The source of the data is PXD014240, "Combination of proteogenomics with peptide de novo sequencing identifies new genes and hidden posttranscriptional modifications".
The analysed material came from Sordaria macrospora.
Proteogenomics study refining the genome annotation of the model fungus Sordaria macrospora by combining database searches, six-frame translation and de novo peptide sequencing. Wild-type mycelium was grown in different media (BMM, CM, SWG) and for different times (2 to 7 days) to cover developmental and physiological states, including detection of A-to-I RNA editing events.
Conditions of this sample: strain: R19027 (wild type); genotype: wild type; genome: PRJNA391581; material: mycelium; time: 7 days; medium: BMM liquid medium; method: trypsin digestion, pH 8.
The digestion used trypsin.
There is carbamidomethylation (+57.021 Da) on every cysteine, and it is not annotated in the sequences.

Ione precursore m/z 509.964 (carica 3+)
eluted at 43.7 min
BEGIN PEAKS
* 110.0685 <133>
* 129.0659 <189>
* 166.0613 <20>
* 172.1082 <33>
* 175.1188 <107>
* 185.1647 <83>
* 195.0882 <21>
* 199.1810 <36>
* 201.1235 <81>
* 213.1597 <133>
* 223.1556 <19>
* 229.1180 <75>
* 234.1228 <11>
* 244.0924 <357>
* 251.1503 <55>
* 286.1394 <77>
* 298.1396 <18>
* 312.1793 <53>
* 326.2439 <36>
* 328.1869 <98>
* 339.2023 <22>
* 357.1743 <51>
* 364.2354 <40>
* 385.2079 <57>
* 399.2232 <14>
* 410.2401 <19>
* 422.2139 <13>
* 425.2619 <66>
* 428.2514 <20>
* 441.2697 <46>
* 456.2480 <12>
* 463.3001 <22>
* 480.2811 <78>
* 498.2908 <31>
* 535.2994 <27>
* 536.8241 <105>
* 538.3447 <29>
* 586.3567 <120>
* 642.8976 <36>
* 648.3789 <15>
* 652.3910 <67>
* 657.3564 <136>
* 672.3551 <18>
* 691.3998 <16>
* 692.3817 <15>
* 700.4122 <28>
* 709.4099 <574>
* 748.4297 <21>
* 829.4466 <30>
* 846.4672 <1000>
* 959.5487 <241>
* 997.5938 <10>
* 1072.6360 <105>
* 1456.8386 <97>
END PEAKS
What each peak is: 846.4672 = y(7); 709.4099 = y(6); 244.0924 = b(3); 959.5487 = y(8); 129.0659 = b(2); 213.1597 = internal LV; 586.3567 = y(10) 2+; 175.1188 = y(1); 1072.6360 = y(9); 536.8241 = y(9) 2+; 328.1869 = internal DLV; 1456.8386 = y(13); 185.1647 = internal LV-CO; 201.1235 = internal DL-CO; 480.2811 = y(8) 2+; 286.1394 = internal GDL; 229.1180 = internal DL; 652.3910 = y(5); 425.2619 = y(3); 385.2079 = internal GDLV; 251.1503 = internal IH; 312.1793 = y(2); 357.1743 = b(4); 441.2697 = internal DLVL; 364.2354 = internal LIH; 326.2439 = internal LVL; 642.8976 = y(11) 2+; 829.4466 = y(7)-NH3; 538.3447 = y(4); 700.4122 = y(12) 2+; 463.3001 = internal VLIH; 195.0882 = internal HG; 428.2514 = a(5); 410.2401 = b(8) 2+; 223.1556 = internal IH-CO; 691.3998 = y(12)-H2O 2+; 692.3817 = y(6)-NH3; 422.2139 = internal IHGN; 456.2480 = b(5)
Ranked matches:
1. AGDLVLIHGNILHR 99%
Modifications: none
Molecular formula: C68H114N22O18
Monoisotopic mass: 1526.8681 Da
Intensity explained: 89%
Bond coverage: 13 of 13
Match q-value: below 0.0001
From protein: Phytanoyl-CoA dioxygenase (SMACR_04372, A0A8S8ZDE0)
Organism: Sordaria macrospora
Observed mass: 1526.870 Da